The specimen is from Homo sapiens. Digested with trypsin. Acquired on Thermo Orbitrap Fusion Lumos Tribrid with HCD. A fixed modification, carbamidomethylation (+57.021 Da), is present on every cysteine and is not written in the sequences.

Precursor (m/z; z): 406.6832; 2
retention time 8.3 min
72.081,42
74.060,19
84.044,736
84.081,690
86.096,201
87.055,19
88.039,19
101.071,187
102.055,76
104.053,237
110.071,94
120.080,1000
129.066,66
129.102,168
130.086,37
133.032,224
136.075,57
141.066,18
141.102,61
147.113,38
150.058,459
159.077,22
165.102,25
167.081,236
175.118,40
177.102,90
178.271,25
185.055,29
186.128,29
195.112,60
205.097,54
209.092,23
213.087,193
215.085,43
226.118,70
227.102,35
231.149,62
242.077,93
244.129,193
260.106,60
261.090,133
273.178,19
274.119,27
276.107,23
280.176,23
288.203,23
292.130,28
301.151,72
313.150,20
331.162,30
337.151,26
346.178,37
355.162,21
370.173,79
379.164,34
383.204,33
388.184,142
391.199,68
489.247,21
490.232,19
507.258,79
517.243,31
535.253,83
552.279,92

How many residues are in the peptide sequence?
A total of 7 residues.

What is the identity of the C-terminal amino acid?
That is methionine (M).

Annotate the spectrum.
150.058 y1 +M, 244.129 b2 +KD, 331.162 b3 +S, 388.184 b4 +G, 535.253 b5 +F, 260.106 y2-H2O, 261.090 y2-NH3, 226.118 b2-H2O, 227.102 b2-NH3, 313.150 b3-H2O, 370.173 b4-H2O, 517.243 b5-H2O, 507.258 a5, 274.119 internal-SGF-H2O, 292.130 internal-SGF, 84.044 imm(Q-NH3), 84.081 imm(K-NH3), 88.039 imm(D), 101.071 imm(Q), 104.053 imm(M), 120.080 imm(F)

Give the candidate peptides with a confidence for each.
KDSGFQM
Posterior probability: 0.98

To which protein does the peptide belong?
Serotransferrin (TF, P02787), residues 122 to 128.

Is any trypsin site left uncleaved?
Number missed: 1, directly after K1.

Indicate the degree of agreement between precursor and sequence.
Referenced to the computed m/z of 406.6840, the error is -2.0 ppm.

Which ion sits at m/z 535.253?
The peak at m/z 535.253 comes from b5, that is, the first 5 residues (KDSGF), charge 1+.